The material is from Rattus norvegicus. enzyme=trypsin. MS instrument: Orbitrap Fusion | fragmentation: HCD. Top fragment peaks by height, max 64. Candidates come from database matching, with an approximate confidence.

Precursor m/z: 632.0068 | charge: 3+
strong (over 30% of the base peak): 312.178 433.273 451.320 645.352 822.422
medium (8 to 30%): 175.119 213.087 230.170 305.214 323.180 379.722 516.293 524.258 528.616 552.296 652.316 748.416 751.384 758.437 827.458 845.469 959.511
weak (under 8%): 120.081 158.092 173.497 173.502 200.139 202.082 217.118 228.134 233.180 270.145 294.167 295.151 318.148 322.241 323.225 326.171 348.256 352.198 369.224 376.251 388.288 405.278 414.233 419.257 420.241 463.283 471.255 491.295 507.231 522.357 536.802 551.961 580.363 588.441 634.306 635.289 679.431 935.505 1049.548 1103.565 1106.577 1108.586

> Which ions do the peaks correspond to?
175.119 [y1+], 312.178 [y2+], 524.258 [y4+], 652.316 [y5+], 751.384 [y6+], 822.422 [y7+], 935.505 [y8+], 1049.548 [y9+], 433.273 [b1+], 645.352 [b3+], 758.437 [b4+], 845.469 [b5+], 959.511 [b6+], 158.092 [y1-NH3+], 294.167 [y2-H2O+], 295.151 [y2-NH3+], 507.231 [y4-NH3+], 634.306 [y5-H2O+], 635.289 [y5-NH3+], 318.148 [y5-NH3++], 827.458 [b5-H2O+], 405.278 [a1+], 200.139 [int. NI-CO], 202.082 [int. SN], 213.087 [int. PD], 228.134 [int. NI], 326.171 [int. PDL], 305.214 [intact tag]

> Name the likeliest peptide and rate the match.
(+304.21)-QPDLSNIAVQPDHR
Match probability: 99%